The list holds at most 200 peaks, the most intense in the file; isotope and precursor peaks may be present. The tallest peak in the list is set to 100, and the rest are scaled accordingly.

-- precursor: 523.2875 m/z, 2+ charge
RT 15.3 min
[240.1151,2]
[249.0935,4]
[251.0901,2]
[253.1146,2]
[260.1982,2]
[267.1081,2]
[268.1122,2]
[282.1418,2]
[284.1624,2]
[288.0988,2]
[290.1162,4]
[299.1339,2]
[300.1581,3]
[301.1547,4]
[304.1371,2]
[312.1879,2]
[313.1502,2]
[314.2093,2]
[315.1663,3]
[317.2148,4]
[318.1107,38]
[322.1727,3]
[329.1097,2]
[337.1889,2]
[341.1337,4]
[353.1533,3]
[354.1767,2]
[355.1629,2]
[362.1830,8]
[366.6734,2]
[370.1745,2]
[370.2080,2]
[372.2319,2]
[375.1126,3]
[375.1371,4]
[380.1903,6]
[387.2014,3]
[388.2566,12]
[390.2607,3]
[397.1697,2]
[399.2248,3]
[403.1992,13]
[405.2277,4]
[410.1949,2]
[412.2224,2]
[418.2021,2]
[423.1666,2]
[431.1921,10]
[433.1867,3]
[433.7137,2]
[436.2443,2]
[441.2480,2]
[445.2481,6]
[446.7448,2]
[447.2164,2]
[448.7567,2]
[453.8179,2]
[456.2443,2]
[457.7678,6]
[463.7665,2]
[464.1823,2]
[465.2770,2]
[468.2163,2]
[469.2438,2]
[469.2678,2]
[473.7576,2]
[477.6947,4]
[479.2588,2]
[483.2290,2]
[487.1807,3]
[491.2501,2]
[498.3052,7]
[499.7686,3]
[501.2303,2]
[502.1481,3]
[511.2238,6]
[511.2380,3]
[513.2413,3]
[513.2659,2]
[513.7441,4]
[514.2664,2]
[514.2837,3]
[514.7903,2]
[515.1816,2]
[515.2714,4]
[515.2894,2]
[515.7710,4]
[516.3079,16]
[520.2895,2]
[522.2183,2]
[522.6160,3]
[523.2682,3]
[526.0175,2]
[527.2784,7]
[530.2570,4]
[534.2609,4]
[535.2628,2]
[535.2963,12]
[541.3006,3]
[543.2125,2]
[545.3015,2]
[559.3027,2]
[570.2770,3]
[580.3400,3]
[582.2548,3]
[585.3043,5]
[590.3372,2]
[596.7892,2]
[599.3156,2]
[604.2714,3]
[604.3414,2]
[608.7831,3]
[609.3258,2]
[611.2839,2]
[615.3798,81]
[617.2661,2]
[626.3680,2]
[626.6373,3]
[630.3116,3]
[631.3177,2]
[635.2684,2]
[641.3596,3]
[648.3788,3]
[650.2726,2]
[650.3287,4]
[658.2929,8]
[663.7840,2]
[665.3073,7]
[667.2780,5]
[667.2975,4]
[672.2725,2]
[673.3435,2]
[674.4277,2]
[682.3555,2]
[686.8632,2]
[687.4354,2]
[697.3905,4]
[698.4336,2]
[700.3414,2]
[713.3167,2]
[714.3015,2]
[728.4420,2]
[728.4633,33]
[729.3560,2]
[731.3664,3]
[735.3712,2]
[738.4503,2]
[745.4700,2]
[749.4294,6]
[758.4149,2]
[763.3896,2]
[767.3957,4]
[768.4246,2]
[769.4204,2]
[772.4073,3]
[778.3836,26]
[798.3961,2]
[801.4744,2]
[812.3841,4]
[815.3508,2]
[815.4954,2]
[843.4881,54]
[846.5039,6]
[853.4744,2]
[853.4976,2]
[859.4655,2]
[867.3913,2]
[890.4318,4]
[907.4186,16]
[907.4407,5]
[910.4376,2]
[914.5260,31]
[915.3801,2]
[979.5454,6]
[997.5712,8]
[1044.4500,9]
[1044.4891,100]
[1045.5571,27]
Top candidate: MADIVQAGLK
Chance of being right: 99%
Close rivals: none
Modifications: none; Elemental formula: C45H80N12O14S; Mass error: -3.2 ppm; Backbone bonds with an ion: 8 of 9; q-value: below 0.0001; Taxon: Akkermansia muciniphila; Order taken from the database: L9-K10
Labelled peaks:
260.20 → y2
290.12 → a3
317.21 → y3
318.11 → b3
370.21 → internal QAGL
388.26 → y4
399.22 → internal ADIV
403.20 → a4
431.19 → b4
448.76 → y9-H2O^2
456.24 → internal DIVQ
457.77 → y9^2
514.28 → parent-H2O^2
514.79 → parent-H2O^2 13C
516.31 → y5
530.26 → b5
615.38 → y6
728.46 → y7
729.36 → b7
843.49 → y8
914.53 → y9

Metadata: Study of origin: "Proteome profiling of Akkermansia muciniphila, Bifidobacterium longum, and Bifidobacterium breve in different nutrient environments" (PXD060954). Sampled organism(s): Akkermansia muciniphila ATCC BAA-835. Sample details: strain: ATCC BAA-835; treatment: monoculture; medium: BHI base medium; material: cell pellet; time: 24 h. Digestion protease: trypsin. The mass spectrometer used for acquisition was timsTOF Pro.